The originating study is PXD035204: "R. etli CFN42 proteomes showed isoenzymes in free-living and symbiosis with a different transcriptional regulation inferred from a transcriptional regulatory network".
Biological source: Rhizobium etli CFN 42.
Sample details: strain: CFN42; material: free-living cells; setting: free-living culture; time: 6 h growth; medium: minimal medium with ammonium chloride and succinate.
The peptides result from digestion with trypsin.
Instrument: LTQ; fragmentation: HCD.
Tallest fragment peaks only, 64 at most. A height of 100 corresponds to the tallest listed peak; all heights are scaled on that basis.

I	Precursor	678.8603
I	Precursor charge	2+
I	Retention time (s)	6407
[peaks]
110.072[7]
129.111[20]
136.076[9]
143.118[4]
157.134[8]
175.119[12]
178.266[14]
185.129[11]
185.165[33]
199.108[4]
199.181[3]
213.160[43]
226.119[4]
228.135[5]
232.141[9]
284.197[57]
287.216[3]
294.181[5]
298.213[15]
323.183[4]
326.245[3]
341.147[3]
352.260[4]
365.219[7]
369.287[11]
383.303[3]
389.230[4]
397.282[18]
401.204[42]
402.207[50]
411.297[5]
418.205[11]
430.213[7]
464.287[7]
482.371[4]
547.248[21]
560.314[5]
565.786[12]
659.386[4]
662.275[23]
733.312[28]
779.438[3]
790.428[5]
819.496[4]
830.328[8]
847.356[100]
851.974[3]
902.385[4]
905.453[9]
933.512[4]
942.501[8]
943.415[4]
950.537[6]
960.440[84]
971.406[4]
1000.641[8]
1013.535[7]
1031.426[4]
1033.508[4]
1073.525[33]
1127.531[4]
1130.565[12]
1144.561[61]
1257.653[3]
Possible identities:
- VLALLNADEGEGR (99%)
Intensity explained: 66% | Species: Rhizobium etli
Fragment annotation:
  847.356 y8
  960.440 y9
  1144.561 y11
  284.197 b3
  213.160 b2
  1073.525 y10
  185.165 a2
  733.312 y7
  662.275 y6
  547.248 y5
  397.282 b4
  298.213 int. LAL
  175.119 y1
  369.287 a4
  418.205 y4
  185.129 int. LA
  232.141 y2
  157.134 int. LA-CO
  830.328 y8-NH3
  228.135 int. LN
  411.297 int. LALL
  943.415 y9-NH3
  1127.531 y11-NH3
  1257.653 y12